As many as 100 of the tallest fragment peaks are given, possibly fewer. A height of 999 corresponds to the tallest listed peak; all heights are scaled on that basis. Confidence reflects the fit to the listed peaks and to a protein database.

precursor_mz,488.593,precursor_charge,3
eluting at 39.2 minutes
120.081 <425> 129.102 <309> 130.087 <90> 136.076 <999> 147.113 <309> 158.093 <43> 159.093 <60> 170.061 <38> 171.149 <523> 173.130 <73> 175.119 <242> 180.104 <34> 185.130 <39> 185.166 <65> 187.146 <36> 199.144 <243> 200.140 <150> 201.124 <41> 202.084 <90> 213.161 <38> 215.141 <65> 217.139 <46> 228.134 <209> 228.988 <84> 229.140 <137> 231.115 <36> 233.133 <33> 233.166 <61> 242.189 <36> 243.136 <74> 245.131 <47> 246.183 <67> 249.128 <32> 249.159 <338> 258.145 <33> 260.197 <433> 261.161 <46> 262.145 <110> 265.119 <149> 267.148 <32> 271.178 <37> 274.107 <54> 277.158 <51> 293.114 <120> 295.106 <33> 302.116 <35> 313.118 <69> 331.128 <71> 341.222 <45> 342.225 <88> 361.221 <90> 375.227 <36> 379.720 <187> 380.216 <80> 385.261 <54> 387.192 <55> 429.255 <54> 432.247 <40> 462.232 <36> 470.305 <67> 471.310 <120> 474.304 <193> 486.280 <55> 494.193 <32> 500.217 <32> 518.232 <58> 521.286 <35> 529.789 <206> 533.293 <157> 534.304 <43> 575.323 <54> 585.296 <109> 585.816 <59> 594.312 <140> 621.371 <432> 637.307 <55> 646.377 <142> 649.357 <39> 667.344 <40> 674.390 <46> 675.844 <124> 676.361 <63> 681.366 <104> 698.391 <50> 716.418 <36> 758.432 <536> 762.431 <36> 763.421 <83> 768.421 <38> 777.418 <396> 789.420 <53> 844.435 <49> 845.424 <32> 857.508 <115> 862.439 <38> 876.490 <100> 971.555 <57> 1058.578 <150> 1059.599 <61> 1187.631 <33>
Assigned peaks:
- 175.119: y1
- 361.221: y3
- 474.304: y4
- 621.371: y5
- 758.432: y6
- 379.720: y6++
- 857.508: y7
- 429.255: y7++
- 971.555: y8
- 486.280: y8++
- 1058.578: y9
- 529.789: y9++
- 1187.631: y10
- 594.312: y10++
- 675.844: y11++
- 277.158: b2
- 158.093: y1-NH3
- 229.140: y4-NH3++
- 521.286: y9-NH3++
- 249.159: a2
- 185.166: internal-LV-CO
- 202.084: internal-SN
- 213.161: internal-LV
- 233.166: internal-FL-CO
- 261.161: internal-FL
- 265.119: internal-YE-CO
- 293.114: internal-YE
- 331.128: internal-ESN
- 494.193: internal-YESN
- 120.081: immonium F
- 136.076: immonium Y
Hits:
1. IYESNVHFLVSR (confidence 99%)
Modifications: none
Elemental formula: C67H102N18O19
Intensity explained: 47%
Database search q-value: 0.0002
Order not shown by the fragments: V10-S11

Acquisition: The digest was prepared with trypsin. MS instrument: Orbitrap Exploris 480 | fragmentation: HCD.